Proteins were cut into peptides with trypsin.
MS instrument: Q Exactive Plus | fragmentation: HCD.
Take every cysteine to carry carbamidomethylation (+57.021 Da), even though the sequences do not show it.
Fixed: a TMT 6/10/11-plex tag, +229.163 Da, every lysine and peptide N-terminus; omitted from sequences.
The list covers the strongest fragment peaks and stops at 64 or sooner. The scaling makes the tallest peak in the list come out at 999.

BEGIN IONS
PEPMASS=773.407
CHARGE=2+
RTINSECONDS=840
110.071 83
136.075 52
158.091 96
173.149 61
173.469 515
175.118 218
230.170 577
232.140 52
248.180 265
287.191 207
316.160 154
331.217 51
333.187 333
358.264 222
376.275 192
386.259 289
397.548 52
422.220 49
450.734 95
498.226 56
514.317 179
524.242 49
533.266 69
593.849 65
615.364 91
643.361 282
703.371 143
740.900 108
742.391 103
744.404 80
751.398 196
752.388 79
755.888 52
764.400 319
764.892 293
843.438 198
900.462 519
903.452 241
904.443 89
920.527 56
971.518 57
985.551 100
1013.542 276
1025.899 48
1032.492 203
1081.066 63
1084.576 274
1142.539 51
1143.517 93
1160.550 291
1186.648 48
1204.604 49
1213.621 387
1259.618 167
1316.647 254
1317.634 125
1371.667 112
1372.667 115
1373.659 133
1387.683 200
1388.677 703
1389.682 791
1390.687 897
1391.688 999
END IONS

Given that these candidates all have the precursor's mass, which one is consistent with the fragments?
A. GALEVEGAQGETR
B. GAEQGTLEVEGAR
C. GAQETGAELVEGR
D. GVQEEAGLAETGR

D

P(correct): 99%
Matched peaks:
  230.170 whole tag
  900.462 b7
  1213.621 b10
  333.187 y3
  764.400 prec-H2O^2
  764.892 prec-NH3^2
  1160.550 y11
  386.259 b2
  643.361 b4
  1013.542 b8
  1084.576 b9
  903.452 y9
  358.264 a2
  175.118 y1
  287.191 b1
  1032.492 y10
  843.438 b6
  514.317 b3
  1259.618 y12
  316.160 y3-NH3
  703.371 y7
  985.551 a8
  158.091 y1-NH3
  1143.517 y11-NH3
  615.364 a4
  533.266 y5
  232.140 y2
  1142.539 y11-H2O